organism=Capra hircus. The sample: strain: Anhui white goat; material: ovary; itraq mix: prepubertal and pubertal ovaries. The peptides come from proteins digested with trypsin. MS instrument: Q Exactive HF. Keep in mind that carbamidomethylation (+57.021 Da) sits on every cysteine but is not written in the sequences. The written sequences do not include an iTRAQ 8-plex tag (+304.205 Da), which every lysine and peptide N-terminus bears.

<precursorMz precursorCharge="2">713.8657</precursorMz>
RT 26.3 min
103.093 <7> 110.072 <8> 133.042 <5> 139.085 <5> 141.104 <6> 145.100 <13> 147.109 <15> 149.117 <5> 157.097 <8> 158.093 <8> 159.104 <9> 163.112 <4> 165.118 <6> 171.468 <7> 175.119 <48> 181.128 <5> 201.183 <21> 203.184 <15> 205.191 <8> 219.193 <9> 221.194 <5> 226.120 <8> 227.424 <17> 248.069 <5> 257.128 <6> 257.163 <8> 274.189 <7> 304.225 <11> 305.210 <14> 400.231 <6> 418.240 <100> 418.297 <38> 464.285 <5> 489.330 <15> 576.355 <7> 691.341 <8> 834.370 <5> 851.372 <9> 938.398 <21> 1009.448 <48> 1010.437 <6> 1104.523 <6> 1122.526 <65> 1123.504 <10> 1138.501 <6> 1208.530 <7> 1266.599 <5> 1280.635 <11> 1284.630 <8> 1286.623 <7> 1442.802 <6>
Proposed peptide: LASCSADGSVR
Confidence in the match: 0.99
Chemical formula: C50[13C]7H99N18[15N]O21S
Theoretical neutral mass: 1425.7189 Da
Share of listed intensity explained: 48%
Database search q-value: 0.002
Fragment matches: [(133.042, "imm C(cam)"), (158.093, "y1-NH3"), (175.119, "y1"), (248.069, "int(SC)"), (257.163, "y2-NH3"), (274.189, "y2"), (400.231, "y4-H2O"), (418.240, "y4"), (418.297, "b1"), (489.330, "b2"), (576.355, "b3"), (691.341, "y7"), (851.372, "y8"), (938.398, "y9"), (1009.448, "y10")]